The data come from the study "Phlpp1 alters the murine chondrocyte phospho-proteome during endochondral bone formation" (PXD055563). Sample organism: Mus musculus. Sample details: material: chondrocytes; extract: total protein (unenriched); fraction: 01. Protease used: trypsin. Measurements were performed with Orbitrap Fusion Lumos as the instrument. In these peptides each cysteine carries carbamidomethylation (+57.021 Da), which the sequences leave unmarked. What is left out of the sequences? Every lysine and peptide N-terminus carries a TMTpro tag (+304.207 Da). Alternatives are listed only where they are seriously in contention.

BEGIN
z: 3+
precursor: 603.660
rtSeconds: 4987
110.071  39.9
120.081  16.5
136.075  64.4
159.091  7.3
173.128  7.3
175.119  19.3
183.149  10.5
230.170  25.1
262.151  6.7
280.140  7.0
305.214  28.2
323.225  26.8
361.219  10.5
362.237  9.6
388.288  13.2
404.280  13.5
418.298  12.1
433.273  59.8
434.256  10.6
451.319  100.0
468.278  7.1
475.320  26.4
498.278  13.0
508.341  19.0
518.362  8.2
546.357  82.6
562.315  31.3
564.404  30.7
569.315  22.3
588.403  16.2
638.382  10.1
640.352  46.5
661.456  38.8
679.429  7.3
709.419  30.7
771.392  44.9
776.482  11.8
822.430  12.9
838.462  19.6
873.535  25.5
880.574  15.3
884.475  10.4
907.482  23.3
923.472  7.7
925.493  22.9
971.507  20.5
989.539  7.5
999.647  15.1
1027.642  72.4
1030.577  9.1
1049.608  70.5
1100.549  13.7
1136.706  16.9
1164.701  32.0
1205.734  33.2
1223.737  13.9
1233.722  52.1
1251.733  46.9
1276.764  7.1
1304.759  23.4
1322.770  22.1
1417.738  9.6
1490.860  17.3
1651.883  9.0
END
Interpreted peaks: y1 (175.119); y2 (262.151); y3 (361.219); y4 (498.278); y5 (569.315); y6 (640.352); y7 (771.392); y8 (884.475); y9 (971.507); y10 (1100.549); b1 (433.273); b2 (546.357); b3 (709.419); b4 (838.462); b5 (925.493); b5-H2O (907.482); a2 (518.362); internal AAH (280.140); imm(H) (110.071); imm(Y) (136.075); whole tag (305.214)
Interpretation: QLYESLMAAHVSR
Confidence: 0.99
Modifications: only the fixed ones; Formula: C73[13C]7H130N20[15N]2O23S; Taxon: Mus musculus; Precursor neutral mass: 1807.958 Da
Probably co-isolated: EQPYLPPDIK (3+), giving y1 (451.319); b2 (562.315); y2 (564.404); y3 (679.429); y4 (776.482); b4 (822.430); y5 (873.535)